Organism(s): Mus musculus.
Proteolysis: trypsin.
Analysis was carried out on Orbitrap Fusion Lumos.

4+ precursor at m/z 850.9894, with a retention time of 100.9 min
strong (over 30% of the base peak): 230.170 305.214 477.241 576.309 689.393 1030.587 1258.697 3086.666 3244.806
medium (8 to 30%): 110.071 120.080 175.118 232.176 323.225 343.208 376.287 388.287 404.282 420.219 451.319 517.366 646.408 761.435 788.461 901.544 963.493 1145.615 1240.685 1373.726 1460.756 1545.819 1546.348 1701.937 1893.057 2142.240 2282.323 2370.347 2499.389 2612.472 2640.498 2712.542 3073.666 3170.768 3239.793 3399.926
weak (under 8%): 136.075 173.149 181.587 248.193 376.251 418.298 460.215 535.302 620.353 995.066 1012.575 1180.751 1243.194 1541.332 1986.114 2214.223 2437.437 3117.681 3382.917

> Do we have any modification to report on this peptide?
The answer is yes: a TMTpro tag on the N-terminus, a TMTpro tag on K8 and a TMTpro tag on K9.

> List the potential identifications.
[TMTpro]-VLEDSDLK[TMTpro]K[TMTpro]SDIDEIVLVGGSTR (confident)

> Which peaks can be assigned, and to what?
175.12 y1 +R, 420.22 y4 +GST, 477.24 y5 +G, 576.31 y6 +V, 689.39 y7 +L, 788.46 y8 +V, 901.54 y9 +I, 1030.59 y10 +E, 1145.62 y11 +D, 1258.70 y12 +I, 1373.73 y13 +D, 1460.76 y14 +S, 1893.06 y15 +K[TMTpro], 2640.50 y19, 404.28 b1 +[TMTpro]-V, 517.37 b2 +L, 646.41 b3 +E, 761.44 b4 +D, 963.49 b6 +SD, 2712.54 b16, 460.22 y5-NH3, 1012.58 y10-H2O, 1240.69 y12-H2O, 376.29 a1, 305.21 tag ion

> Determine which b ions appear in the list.
b1, b2, b3, b4, b6 and b16.

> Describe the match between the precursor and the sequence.
Calc. m/z 850.9893, error +0.1 ppm.